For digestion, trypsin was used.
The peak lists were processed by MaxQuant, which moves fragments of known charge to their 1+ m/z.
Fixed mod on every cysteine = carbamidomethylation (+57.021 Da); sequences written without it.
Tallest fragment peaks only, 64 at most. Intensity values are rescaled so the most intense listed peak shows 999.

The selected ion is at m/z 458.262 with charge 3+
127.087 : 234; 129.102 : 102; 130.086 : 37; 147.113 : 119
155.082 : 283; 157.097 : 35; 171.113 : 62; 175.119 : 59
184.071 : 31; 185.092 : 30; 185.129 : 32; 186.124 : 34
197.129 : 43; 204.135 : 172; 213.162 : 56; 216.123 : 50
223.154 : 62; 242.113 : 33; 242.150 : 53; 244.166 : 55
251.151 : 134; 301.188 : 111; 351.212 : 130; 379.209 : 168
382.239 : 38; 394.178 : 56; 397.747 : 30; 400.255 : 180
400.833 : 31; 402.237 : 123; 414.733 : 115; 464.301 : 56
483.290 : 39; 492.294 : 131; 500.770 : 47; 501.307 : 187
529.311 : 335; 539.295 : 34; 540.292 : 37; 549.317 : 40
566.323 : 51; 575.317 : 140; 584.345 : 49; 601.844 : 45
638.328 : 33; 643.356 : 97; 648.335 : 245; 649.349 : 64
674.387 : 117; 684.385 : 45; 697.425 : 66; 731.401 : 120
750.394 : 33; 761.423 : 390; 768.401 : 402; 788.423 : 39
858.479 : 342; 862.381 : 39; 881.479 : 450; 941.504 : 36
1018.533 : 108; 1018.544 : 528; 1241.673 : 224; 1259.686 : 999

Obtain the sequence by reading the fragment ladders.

The precursor's neutral mass is 1371.764 Da, given m/z 458.262 and charge 3+.

With water plus a proton (19.018) as the starting point, the y ladder from the C-terminus reads:
y1 147.113: +128.095 = K
y2 244.166: +97.053 = P
y3 301.188: +57.022 = G
y4 402.237: +101.049 = T
y5 539.295: +137.058 = H
y7 768.401: +229.106 = a gap (could be Q + T, in either order)
y8 881.479: +113.078 = L/I
y9 1018.544: +137.065 = H
y? 1259.686: +241.142 = a gap (could be L/I + Q, in either order)
Delta (MH+ - last y): 113.09 = L/I

b ladder (N-terminus first), start = proton (1.007):
b2 171.113: +170.106 = a gap (could be A + V, or G + L/I, in either order)
b3 242.150: +71.037 = A
b5 492.294: +250.144 = a gap (could be H + L/I, in either order)

From b 171.113, y 1259.686 and the neutral mass: 57.02 = G
From b 242.150, y 1018.544 and the neutral mass: 113.08 = L/I

Putting the steps together: LGALHL(229.106 Da)HTGPK. This is not a full sequence. L is written for L/I.

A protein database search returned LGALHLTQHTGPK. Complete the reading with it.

229.106: TQ, 229.106 by calculation
The peptide's calculated mass is 1371.762 Da.

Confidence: very high
Ion assignments: y1 (147.113) | y2 (244.166) | y3 (301.188) | y4 (402.237) | y5 (539.295) | y7 (768.401) | y8 (881.479) | y9 (1018.544) | y10++ (566.323) | y11++ (601.844) | y12 (1259.686) | b2 (171.113) | b3 (242.150) | b5 (492.294) | y1-H2O (129.102) | y1-NH3 (130.086) | y6-H2O (649.349) | y7-H2O (750.394) | y9-H2O++ (500.770) | y12-H2O (1241.673) | a5 (464.301) | int. GP-CO (127.087) | int. GP (155.082) | int. AL (185.129) | int. LH-CO (223.154) | int. LH (251.151) | int. GALH (379.209)